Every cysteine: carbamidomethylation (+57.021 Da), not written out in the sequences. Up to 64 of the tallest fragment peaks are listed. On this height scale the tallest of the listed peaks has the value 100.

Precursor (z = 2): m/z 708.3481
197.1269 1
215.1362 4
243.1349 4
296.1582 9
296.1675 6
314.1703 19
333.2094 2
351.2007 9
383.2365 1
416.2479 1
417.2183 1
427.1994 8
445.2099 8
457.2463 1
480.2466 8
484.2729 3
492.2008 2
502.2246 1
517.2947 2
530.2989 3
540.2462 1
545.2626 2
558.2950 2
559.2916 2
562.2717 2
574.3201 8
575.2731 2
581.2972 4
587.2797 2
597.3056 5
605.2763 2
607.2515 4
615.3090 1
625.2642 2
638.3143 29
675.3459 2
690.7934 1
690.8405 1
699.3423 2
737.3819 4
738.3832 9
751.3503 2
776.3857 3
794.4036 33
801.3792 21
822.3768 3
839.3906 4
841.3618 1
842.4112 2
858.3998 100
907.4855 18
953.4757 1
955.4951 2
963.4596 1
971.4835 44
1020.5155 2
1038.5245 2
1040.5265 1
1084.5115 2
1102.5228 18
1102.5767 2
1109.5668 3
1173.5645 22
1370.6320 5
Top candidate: ELAMLGYGTM(ox)VSK
Assignment confidence: tentative
Also possible: EIAMLGYGTM(ox)VSK, tentative
Explained peaks under the best match: a2 at 215.1362 | b2 at 243.1349 | b3-H2O at 296.1582 | b3 at 314.1703 | y3 at 333.2094 | y4-CH4SO at 416.2479 | a4 at 417.2183 | b4-H2O at 427.1994 | b4 at 445.2099 | y4 at 480.2466 | y5-CH4SO at 517.2947 | a5 at 530.2989 | b5 at 558.2950 | y6-CH4SO at 574.3201 | y5 at 581.2972 | y11^2 at 587.2797 | b6-H2O at 597.3056 | b6 at 615.3090 | y6 at 638.3143 | p-H2O^2 at 699.3423 | y7-CH4SO at 737.3819 | y8-CH4SO at 794.4036 | y7 at 801.3792 | y8-NH3 at 841.3618 | y8 at 858.3998 | y9-CH4SO at 907.4855 | y9-H2O at 953.4757 | y9 at 971.4835 | y10-CH4SO at 1038.5245 | y10-H2O at 1084.5115 | y10 at 1102.5228 | y11-CH4SO at 1109.5668 | y11 at 1173.5645

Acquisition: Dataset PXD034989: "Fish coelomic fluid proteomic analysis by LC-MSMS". Proteolytic enzyme: trypsin. The measurements were made on timsTOF Pro.